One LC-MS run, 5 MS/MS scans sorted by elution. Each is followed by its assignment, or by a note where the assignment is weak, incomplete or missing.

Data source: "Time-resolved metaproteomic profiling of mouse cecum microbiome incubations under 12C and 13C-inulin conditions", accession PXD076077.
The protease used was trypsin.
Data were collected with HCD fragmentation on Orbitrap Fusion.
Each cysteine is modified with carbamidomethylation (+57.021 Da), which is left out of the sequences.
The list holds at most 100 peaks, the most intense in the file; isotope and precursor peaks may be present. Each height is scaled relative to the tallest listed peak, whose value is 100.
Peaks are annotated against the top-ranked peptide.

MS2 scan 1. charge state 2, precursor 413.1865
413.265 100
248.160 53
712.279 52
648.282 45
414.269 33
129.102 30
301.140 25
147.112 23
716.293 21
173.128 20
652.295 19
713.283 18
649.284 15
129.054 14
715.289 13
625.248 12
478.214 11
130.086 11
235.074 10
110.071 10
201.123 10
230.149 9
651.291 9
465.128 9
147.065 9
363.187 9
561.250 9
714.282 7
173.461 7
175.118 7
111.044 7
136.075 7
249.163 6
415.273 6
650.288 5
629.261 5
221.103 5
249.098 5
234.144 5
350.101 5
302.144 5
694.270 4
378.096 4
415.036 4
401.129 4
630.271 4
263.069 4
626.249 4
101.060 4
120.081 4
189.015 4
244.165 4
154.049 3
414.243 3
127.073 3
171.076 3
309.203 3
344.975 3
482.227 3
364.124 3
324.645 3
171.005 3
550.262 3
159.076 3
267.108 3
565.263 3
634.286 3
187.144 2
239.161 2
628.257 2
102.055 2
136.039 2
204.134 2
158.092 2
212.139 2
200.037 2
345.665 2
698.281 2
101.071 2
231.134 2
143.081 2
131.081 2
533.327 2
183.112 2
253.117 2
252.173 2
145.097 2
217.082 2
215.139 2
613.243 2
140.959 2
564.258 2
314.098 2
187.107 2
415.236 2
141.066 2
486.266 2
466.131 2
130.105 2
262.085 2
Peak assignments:
  129.102 y1-18
  130.086 y1-17
  130.105 y1-18 13C
  147.112 y1
  173.128 a2
  183.112 b2-18
  201.123 b2
  230.149 y2-18
  231.134 y2-17
  248.160 y2
  249.163 y2 13C
  350.101 internal-SM[Oxidation]D
  363.187 y3
  378.096 internal-M[Oxidation]DD
  465.128 internal-SM[Oxidation]DD
  466.131 internal-SM[Oxidation]DD 13C
  478.214 y4
  561.250 y5-64
  625.248 y5
  626.249 y5 13C
  648.282 y6-64
  649.284 y6-64 13C
  650.288 y6-64 13C2
  694.270 y6-18
  712.279 y6
  713.283 y6 13C
  714.282 y6 13C2
Proposed sequence: ISM[Oxidation]DDTK
Confidence in the match: very high, 99%
Modified residues: oxidation on M3 | Formula: C32H56N8O15S | Monoisotopic mass: 824.3586 Da | Mass error: -0.2 ppm | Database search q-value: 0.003 | Order not shown by the fragments: none

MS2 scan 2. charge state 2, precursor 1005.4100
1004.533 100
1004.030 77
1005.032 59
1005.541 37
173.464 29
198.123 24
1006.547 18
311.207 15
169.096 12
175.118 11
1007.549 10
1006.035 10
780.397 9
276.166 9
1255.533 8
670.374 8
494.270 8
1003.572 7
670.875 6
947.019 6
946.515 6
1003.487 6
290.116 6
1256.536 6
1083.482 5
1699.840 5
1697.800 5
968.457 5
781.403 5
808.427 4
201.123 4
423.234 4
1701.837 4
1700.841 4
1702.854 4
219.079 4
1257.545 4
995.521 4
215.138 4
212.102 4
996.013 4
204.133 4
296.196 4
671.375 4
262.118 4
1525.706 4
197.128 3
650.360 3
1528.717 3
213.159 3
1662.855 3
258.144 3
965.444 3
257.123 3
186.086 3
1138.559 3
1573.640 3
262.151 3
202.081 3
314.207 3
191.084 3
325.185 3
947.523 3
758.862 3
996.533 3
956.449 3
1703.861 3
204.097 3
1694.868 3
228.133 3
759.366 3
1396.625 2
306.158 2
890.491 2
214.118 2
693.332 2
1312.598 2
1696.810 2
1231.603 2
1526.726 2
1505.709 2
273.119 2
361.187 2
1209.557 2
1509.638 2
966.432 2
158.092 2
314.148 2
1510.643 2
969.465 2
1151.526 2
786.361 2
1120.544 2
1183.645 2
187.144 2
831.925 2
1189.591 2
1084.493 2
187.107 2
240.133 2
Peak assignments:
  158.092 y1-17
  175.118 y1
  191.084 a2
  219.079 b2
  228.133 internal-GVA
  240.133 internal-TGV-18
  258.144 internal-TGV
  262.118 a3
  276.166 y2
  290.116 b3
  423.234 y3
  494.270 y4
  650.360 y6
  808.427 y8
  968.457 y9
  969.465 y9 13C
  1083.482 y10
  1084.493 y10 13C
  1255.533 y12
  1256.536 y12 13C
  1257.545 y12 13C2
  1509.638 y15-64
  1510.643 y15-64 13C
  1573.640 y15
Proposed sequence: SMAFGNM[Oxidation]GDDCGTGVAFTR
Confidence in the match: very high, 99%
Modified residues: oxidation on M7 | Formula: C81H124N24O30S3 | Monoisotopic mass: 2008.8077 Da | Mass error: -1.1 ppm | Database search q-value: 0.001 | Order not shown by the fragments: S1-M2, G5-M7, G8-D9, G12-T13, G14-V15

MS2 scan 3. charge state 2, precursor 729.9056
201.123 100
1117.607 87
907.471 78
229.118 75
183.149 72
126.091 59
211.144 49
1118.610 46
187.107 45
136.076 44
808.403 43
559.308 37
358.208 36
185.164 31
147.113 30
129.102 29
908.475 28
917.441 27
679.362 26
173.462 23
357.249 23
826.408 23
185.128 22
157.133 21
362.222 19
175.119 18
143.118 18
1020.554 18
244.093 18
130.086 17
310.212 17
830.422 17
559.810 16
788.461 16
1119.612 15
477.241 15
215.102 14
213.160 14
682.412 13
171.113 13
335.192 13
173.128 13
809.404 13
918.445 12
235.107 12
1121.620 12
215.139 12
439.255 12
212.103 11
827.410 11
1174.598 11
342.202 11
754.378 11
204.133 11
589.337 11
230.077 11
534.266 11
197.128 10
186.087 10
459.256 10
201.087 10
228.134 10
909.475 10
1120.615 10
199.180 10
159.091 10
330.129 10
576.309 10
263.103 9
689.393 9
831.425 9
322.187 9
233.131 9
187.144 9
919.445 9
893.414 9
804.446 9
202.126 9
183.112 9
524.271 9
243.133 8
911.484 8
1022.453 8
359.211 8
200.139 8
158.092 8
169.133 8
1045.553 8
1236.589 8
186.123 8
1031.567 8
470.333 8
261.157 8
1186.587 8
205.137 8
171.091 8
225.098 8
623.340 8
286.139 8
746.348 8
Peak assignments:
  129.102 y1-18
  130.086 y1-17
  147.113 y1
  201.123 a2
  202.126 a2 13C
  229.118 b2
  286.139 internal-VEG
  310.212 internal-PIV
  335.192 y3
  342.202 b3
  439.255 b4
  559.308 y11(2+)
  559.810 y11(2+) 13C
  679.362 y7
  808.403 y8
  809.404 y8 13C
  907.471 y9
  908.475 y9 13C
  909.475 y9 13C2
  1020.554 y10
  1117.607 y11
  1118.610 y11 13C
  1119.612 y11 13C2
  1120.615 y11 13C3
Proposed sequence: DILPIVEGSTVSTK
Confidence in the match: moderate, 75%
Alternatives: DILPIVEGTSVSTK (very low, 25%)
Another sequence also explains some of the peaks.

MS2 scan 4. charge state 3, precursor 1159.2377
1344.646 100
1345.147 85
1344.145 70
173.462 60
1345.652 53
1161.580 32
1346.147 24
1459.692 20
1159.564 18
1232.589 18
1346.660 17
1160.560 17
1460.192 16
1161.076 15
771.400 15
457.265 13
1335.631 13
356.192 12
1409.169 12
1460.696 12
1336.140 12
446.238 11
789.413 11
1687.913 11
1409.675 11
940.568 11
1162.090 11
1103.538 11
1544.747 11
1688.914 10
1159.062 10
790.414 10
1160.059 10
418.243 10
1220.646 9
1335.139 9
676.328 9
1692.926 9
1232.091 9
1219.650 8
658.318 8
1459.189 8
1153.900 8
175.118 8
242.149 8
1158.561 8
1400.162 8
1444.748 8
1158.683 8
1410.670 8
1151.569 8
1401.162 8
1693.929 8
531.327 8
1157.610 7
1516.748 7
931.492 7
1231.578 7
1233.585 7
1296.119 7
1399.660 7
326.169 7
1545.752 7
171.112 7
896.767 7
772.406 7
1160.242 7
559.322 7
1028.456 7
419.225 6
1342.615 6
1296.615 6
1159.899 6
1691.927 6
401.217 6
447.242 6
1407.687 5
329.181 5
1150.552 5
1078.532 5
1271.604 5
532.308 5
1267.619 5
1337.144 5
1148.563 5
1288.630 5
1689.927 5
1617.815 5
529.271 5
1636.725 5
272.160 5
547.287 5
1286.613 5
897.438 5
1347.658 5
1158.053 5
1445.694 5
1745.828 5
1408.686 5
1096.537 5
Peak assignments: -
Proposed sequence: unknown

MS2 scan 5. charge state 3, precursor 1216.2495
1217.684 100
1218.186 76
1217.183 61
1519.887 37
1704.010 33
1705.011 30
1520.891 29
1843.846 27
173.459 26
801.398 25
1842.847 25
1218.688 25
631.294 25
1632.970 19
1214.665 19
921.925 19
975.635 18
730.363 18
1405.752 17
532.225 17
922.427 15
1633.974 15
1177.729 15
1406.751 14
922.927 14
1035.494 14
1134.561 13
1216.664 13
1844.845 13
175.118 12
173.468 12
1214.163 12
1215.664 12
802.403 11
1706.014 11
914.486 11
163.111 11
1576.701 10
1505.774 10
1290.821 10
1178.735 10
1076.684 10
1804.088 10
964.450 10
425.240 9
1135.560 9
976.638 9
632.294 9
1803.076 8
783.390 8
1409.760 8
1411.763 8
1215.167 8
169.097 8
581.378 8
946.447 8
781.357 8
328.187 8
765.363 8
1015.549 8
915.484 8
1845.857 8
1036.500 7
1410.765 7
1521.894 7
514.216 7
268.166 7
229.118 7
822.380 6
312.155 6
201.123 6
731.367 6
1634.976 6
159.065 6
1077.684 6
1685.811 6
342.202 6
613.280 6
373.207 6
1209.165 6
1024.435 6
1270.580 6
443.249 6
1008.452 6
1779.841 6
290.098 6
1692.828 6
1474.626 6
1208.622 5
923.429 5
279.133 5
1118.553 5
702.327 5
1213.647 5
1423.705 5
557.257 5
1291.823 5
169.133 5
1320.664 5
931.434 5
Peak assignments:
  781.357 y7
  822.380 b8
  921.925 y17(2+)
  922.427 y17(2+) 13C
  922.927 y17(2+) 13C2
  923.429 y17(2+) 13C3
  946.447 b10-18
  964.450 b10
  1024.435 y9
  1035.494 b11
  1036.500 b11 13C
  1134.561 b12
  1135.560 b12 13C
  1474.626 y13
  1842.847 y17
  1843.846 y17 13C
  1844.845 y17 13C2
  1845.857 y17 13C3
Proposed sequence: YGVACGTIAAAVQEELGIPAVTGMYVENPGADM[Oxidation]FK selected as M+1
Confidence in the match: moderate, 65%
Alternatives: YGVACGTIAAAVQEELGIPAVTGM[Oxidation]YVENPGADMFK selected as M+1 (very low, 25%)
The site of the modification is ambiguous.